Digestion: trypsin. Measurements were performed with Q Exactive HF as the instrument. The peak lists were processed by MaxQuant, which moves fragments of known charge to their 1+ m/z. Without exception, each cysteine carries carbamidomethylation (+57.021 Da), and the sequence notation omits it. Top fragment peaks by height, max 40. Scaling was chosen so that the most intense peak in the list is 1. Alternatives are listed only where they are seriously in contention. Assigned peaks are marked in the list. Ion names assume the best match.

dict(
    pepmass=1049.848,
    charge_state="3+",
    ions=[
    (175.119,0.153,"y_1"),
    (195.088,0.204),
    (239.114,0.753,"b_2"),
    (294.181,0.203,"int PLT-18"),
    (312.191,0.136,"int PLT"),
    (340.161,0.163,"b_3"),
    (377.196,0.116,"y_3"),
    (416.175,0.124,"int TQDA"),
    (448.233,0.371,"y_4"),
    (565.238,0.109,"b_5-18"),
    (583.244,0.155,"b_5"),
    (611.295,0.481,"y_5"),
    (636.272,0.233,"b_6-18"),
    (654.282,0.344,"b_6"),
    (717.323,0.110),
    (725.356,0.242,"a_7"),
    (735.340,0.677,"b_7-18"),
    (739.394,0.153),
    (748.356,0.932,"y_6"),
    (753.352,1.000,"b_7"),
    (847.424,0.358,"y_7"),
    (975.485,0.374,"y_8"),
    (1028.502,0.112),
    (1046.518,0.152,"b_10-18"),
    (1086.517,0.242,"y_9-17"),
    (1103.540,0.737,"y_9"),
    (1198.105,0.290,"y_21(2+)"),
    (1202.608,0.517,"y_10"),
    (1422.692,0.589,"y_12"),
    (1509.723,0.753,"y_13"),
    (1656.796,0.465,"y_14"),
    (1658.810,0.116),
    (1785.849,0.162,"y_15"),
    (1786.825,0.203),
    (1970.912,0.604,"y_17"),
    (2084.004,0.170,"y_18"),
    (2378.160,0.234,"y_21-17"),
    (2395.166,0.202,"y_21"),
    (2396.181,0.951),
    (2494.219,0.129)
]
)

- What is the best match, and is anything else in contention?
  1. THTQDAVPLTLGQEFSGYVQQVHYAMAR (99%)

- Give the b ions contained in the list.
  b2, b3, b5, b6 and b7.

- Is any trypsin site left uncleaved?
  No site was missed.

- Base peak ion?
  m/z 753.352 represents b_7, namely the first 7 residues (THTQDAV), charge 1+.

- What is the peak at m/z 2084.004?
  You are looking at y_18 at m/z 2084.004, which corresponds to the last 18 residues (LGQEFSGYVQQVHYAMAR), charge 1+.